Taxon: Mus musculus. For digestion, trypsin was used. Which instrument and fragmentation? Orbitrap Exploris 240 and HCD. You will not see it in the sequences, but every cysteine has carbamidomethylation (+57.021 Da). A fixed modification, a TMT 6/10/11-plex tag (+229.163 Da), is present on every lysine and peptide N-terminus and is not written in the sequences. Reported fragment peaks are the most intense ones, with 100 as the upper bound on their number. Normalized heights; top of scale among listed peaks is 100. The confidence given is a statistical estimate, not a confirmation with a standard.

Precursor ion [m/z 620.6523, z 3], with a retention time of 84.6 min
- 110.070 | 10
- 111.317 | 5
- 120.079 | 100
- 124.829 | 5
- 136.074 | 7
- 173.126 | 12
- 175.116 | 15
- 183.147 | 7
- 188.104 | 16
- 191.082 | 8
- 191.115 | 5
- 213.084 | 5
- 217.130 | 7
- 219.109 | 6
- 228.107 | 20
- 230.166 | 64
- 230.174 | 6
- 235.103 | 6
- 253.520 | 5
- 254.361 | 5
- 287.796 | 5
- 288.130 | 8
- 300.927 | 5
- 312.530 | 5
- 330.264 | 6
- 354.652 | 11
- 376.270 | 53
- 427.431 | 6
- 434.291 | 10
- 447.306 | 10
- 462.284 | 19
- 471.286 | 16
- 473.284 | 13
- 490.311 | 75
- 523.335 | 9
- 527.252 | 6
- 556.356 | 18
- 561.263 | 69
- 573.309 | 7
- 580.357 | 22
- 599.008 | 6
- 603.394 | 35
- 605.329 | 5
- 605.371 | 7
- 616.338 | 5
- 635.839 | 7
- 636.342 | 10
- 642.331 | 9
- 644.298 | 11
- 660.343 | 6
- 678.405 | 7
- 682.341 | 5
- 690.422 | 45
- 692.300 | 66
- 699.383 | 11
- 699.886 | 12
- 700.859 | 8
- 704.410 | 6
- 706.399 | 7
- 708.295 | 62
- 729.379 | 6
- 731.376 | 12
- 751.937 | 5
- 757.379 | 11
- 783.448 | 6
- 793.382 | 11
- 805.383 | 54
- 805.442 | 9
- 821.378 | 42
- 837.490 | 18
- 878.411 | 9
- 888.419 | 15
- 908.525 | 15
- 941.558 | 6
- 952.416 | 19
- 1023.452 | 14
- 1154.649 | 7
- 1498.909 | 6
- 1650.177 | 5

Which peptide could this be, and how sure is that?
ESDM(ox)IMAFSINK
Confidence: 0.90
Not ruled out: ESDMIM(ox)AFSINK, 0.10
Too few site-determining ions to place the modification firmly.

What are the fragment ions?
120.079: immonium F, 191.115: AF-CO internal, 219.109: AF internal, 230.166: cleaved tag, 235.103: FS internal, 376.270: y1, 473.284: y2-NH3, 490.311: y2, 561.263: b3, 603.394: y3, 644.298: b4-CH4SO, 690.422: y4, 708.295: b4, 757.379: b5-CH4SO, 793.382: a5, 821.378: b5, 837.490: y5, 888.419: b6-CH4SO, 908.525: y6, 952.416: b6, 1023.452: b7

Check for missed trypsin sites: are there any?
Zero missed sites.